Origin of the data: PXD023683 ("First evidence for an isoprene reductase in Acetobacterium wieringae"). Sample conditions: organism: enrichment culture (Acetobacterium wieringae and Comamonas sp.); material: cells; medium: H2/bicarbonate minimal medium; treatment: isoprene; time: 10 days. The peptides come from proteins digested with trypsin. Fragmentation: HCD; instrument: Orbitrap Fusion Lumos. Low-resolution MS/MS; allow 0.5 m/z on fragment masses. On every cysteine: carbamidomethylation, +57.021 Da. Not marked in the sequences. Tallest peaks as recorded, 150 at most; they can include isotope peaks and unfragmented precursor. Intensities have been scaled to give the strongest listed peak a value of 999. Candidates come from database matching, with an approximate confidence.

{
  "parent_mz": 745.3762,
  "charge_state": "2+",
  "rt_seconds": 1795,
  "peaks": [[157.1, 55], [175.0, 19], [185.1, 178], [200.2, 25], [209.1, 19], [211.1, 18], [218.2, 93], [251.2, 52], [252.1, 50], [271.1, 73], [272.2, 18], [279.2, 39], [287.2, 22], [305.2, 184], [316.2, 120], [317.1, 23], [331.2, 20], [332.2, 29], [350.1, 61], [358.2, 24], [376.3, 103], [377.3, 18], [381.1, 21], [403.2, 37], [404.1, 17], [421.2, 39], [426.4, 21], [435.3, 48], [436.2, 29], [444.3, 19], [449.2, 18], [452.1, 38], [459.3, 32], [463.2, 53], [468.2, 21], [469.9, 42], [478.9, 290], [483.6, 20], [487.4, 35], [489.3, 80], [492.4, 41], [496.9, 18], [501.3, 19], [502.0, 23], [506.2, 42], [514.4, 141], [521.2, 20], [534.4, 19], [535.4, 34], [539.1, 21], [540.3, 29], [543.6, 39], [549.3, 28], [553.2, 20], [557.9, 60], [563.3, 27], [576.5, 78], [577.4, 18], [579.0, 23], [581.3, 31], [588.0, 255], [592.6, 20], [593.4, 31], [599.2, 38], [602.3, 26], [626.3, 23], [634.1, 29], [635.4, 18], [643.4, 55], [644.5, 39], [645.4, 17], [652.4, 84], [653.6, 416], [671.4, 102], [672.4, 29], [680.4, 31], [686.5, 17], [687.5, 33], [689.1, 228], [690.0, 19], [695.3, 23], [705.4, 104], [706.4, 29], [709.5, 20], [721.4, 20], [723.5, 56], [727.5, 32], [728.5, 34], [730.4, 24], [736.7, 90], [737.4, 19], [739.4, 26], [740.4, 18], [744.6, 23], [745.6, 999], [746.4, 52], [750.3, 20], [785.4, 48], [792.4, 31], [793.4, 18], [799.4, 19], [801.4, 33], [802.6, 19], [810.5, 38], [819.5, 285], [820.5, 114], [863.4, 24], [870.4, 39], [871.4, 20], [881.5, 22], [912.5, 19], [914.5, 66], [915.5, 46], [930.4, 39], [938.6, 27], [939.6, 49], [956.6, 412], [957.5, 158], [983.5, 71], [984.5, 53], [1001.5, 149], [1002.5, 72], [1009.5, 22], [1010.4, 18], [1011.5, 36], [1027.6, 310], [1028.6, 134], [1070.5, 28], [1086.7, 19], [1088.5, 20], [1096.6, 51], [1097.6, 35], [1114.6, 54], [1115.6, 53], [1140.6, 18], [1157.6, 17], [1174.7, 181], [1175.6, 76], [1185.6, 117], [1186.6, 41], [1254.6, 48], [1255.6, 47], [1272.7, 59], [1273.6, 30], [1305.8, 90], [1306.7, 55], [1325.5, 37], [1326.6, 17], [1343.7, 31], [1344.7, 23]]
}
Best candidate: LAMFAHNESLASAK
Conf.: secure, 99%
Could also be: n/a
Molecular formula: C65H104N18O20S
Precursor mass error: -1.1 ppm
Cleavages seen: 13 of 13
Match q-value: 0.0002
Order not shown by the fragments: none
Assigned peaks: 218.2 (y2); 305.2 (y3); 376.3 (y4); 489.3 (y5); 576.5 (y6); 705.4 (y7); 819.5 (y8); 956.6 (y9); 478.9 (y9 2+); 1027.6 (y10); 514.4 (y10 2+); 1174.7 (y11); 588.0 (y11 2+); 1305.8 (y12); 653.6 (y12 2+); 689.1 (y13 2+); 185.1 (b2); 316.2 (b3); 463.2 (b4); 534.4 (b5); 671.4 (b6); 785.4 (b7); 914.5 (b8); 1001.5 (b9); 1114.6 (b10); 557.9 (b10 2+); 1185.6 (b11); 1272.7 (b12); 1343.7 (b13); 200.2 (y2-H2O); 287.2 (y3-H2O); 358.2 (y4-H2O); 687.5 (y7-H2O); 801.4 (y8-H2O); 938.6 (y9-H2O); 1009.5 (y10-H2O); 983.5 (b9-H2O); 1096.6 (b10-H2O); 1254.6 (b12-H2O); 157.1 (a2); 435.3 (a4); 506.2 (a5); 643.4 (a6); 377.3 (y4 isotope); 577.4 (y6 isotope); 672.4 (b6 isotope); 706.4 (y7 isotope); 802.6 (y8-H2O isotope); 820.5 (y8 isotope); 915.5 (b8 isotope); 957.5 (y9 isotope); 1002.5 (b9 isotope); 1028.6 (y10 isotope); 1175.6 (y11 isotope); 1186.6 (b11 isotope); 1273.6 (b12 isotope); 1306.7 (y12 isotope); 1344.7 (b13 isotope)